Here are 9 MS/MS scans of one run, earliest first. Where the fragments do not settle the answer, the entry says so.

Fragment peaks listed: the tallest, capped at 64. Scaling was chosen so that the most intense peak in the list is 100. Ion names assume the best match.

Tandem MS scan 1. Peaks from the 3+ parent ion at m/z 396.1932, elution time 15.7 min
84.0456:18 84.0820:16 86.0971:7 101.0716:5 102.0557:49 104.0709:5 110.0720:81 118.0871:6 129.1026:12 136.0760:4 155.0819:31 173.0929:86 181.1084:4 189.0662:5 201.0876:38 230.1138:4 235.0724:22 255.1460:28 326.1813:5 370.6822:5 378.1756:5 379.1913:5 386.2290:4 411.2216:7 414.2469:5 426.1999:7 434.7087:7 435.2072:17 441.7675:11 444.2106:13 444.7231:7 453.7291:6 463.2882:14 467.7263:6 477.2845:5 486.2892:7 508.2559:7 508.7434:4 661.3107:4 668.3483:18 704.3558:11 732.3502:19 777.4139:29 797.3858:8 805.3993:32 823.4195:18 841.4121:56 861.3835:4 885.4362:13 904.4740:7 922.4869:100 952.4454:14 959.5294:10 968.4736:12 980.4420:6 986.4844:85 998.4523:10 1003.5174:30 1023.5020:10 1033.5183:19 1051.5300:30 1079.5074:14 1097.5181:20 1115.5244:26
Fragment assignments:
118.0871,y1 +V
255.1460,y2 +H
326.1813,y3 +A
379.1913,y6 2+ +RQM[Oxidation]
885.4362,y7 +Q
986.4844,y8 +T
1115.5244,y9 +E
201.0876,b2 +AE
861.3835,b7
370.6822,y6-NH3 2+
434.7087,y7-NH3 2+
922.4869,y8-CH4SO
968.4736,y8-H2O
1051.5300,y9-CH4SO
1097.5181,y9-H2O
797.3858,b7-CH4SO
173.0929,a2
84.0456,immonium E-H2O
101.0716,immonium Q
102.0557,immonium E
110.0720,immonium H
Sequence: AETQRQM[Oxidation]AHV [good]
Modified residues: oxidation on M7
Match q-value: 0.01

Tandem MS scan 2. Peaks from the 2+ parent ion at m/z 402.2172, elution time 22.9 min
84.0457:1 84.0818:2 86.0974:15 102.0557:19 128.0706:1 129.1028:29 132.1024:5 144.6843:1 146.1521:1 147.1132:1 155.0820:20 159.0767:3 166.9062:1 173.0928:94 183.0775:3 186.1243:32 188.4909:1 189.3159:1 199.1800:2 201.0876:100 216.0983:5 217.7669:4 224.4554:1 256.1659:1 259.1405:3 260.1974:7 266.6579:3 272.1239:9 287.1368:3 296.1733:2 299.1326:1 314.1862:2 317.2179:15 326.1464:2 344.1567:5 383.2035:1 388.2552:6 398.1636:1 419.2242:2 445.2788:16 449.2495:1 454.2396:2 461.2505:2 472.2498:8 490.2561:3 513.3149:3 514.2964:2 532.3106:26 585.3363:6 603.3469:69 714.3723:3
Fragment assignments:
147.1132,y1 +K
260.1974,y2 +L
317.2179,y3 +G
445.2788,y4 +Q
532.3106,y5 +S
266.6579,y5 2+
603.3469,y6 +A
201.0876,b2 +EA
272.1239,b3 +A
129.1028,y1-H2O
514.2964,y5-H2O
585.3363,y6-H2O
183.0775,b2-H2O
102.0557,a1
173.0928,a2
159.0767,int AS
216.0983,int SQ
287.1368,int ASQ
344.1567,int ASQG
84.0457,immonium E-H2O
84.0818,immonium K-NH3
86.0974,immonium L/I
Sequence: EAASQGLK [good]
Modified residues: none
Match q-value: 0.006

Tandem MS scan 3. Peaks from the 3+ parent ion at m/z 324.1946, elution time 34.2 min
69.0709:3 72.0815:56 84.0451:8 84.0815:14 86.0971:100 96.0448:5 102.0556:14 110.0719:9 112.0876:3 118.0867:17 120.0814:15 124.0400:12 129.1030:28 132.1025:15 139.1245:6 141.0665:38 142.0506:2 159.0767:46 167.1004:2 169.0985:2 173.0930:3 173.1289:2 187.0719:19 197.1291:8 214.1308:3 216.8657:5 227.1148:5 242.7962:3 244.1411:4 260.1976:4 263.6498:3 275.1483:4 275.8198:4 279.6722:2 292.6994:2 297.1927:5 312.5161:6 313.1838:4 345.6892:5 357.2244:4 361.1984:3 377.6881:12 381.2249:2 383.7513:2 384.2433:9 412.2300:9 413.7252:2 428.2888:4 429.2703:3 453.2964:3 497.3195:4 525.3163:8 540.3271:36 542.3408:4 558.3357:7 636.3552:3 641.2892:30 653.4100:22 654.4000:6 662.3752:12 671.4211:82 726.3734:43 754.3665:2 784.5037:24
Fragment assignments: no assignments
Sequence: unassigned

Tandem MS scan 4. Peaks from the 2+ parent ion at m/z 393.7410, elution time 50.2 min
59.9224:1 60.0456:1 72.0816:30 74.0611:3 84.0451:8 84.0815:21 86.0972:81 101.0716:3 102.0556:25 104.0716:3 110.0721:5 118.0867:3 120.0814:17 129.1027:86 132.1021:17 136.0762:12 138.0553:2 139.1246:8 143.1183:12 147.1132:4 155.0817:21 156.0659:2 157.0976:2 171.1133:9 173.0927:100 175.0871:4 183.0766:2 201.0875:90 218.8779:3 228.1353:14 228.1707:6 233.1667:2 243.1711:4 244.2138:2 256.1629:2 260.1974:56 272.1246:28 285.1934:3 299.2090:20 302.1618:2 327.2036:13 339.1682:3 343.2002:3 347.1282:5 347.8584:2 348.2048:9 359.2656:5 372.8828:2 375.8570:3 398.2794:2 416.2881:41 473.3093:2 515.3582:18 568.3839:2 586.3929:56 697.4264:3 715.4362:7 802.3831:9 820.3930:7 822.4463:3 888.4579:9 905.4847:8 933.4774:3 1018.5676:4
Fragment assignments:
132.1021,y1 +I
260.1974,y2 +K
359.2656,y3 +V
416.2881,y4 +G
515.3582,y5 +V
586.3929,y6 +A
715.4362,y7 +E
201.0875,b2 +AE
272.1246,b3 +A
243.1711,y2-NH3
398.2794,y4-H2O
697.4264,y7-H2O
183.0766,b2-H2O
173.0927,a2
129.1027,int VG-CO
143.1183,int AV-CO
157.0976,int VG
171.1133,int AV
228.1353,int AVG
228.1707,int VK
285.1934,int GVK
327.2036,int AVGV
72.0816,immonium V
84.0451,immonium E-H2O
84.0815,immonium K-NH3
86.0972,immonium L/I
102.0556,immonium E
Sequence: AEAVGVKI [firm]
Modified residues: none
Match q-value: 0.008

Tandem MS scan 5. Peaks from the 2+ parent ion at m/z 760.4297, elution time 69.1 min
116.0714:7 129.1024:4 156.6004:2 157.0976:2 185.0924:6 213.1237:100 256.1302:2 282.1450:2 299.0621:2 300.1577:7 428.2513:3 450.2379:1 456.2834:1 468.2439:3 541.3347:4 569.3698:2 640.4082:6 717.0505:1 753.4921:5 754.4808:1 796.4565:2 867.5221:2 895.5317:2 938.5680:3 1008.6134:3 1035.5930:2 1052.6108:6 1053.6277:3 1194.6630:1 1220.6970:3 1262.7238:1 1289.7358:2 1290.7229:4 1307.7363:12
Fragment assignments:
116.0714,y1 +P
213.1237,y2 +P
300.1577,y3 +S
468.2439,y5 +PA
428.2513,b4
541.3347,b5 +I
640.4082,b6 +V
753.4921,b7 +I
867.5221,b8 +N
938.5680,b9 +A
1052.6108,b10 +N
1220.6970,b12 +PA
1307.7363,b13 +S
282.1450,y3-H2O
450.2379,y5-H2O
1035.5930,b10-NH3
1289.7358,b13-H2O
1290.7229,b13-NH3
157.0976,int SP-CO
185.0924,int SP
256.1302,int PAS
456.2834,int KDIV
Sequence: ALKDIVINANPASPP [firm]
Modified residues: none
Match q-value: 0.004

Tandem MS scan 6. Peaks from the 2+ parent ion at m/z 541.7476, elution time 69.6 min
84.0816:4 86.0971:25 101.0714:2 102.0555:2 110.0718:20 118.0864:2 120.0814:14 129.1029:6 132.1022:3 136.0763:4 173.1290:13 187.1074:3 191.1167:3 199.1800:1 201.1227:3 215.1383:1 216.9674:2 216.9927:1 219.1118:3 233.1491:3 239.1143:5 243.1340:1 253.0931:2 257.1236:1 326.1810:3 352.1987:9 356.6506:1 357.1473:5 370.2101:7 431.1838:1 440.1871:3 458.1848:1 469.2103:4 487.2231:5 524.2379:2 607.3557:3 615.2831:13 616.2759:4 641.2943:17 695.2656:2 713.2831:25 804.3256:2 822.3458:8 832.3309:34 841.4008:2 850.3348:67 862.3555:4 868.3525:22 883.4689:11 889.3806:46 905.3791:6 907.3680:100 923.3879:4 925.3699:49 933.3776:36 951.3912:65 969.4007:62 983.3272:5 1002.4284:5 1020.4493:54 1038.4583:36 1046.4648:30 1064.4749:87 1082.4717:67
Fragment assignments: no assignments
Sequence: unknown

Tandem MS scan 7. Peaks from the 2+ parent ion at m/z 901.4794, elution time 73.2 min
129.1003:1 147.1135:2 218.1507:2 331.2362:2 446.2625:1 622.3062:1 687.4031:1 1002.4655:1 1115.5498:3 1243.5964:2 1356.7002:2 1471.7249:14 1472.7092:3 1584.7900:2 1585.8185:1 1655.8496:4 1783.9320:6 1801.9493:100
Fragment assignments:
147.1135,y1 +K
218.1507,y2 +A
331.2362,y3 +L
446.2625,y4 +D
687.4031,y7 +GAL
1002.4655,b8
1115.5498,b9 +L
1243.5964,b11 +GA
622.3062,b11 2+
1356.7002,b12 +L
1471.7249,b13 +D
1584.7900,b14 +L
1655.8496,b15 +A
1801.9493,precursor
Sequence: SPQEREQFLGALDLAK [good]
Modified residues: none
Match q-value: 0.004

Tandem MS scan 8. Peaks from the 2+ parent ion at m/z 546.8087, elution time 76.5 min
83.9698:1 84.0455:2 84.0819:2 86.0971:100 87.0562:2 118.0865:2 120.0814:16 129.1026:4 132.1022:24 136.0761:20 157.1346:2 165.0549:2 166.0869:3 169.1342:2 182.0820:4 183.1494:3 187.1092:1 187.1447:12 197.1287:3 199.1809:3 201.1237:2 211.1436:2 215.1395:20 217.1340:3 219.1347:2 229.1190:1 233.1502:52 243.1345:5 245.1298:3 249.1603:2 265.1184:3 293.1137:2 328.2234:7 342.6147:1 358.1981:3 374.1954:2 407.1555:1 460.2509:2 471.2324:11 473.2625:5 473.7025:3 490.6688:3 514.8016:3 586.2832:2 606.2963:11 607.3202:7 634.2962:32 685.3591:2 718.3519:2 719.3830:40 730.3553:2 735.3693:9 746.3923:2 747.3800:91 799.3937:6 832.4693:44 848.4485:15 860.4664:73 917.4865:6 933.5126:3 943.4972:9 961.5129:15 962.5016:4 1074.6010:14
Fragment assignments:
132.1022,y1 +L
233.1502,y2 +T
471.2324,b4
634.2962,b5 +Y
747.3800,b6 +L
374.1954,b6 2+
860.4664,b7 +L
961.5129,b8 +T
215.1395,y2-H2O
328.2234,y3-H2O
848.4485,y7-NH3
730.3553,b6-NH3
943.4972,b8-H2O
719.3830,a6
832.4693,a7
933.5126,a8
265.1184,int EY-CO
293.1137,int EY
407.1555,int NEY
84.0455,immonium E-H2O
86.0971,immonium L/I
87.0562,immonium N
136.0761,immonium Y
Sequence: ARNEYLLTL [good]
Modified residues: none
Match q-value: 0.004

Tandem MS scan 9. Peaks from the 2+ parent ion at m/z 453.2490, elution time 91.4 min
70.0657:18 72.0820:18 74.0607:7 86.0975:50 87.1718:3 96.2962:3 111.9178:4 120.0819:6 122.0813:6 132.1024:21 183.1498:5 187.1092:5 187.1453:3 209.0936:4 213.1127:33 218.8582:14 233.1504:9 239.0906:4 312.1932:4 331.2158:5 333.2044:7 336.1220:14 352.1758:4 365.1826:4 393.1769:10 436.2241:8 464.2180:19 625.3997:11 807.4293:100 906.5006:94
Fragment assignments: no assignments
Sequence: unidentified

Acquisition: Sample: Homo sapiens. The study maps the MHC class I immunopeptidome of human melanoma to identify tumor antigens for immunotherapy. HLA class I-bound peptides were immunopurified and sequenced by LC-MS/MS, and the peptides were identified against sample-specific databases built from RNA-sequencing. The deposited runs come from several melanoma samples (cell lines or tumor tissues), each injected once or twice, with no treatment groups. The sample: extract: MHC class I immunoprecipitated peptides. Protease treatment was omitted before the peptides were measured. Instrument of acquisition: orbitrap.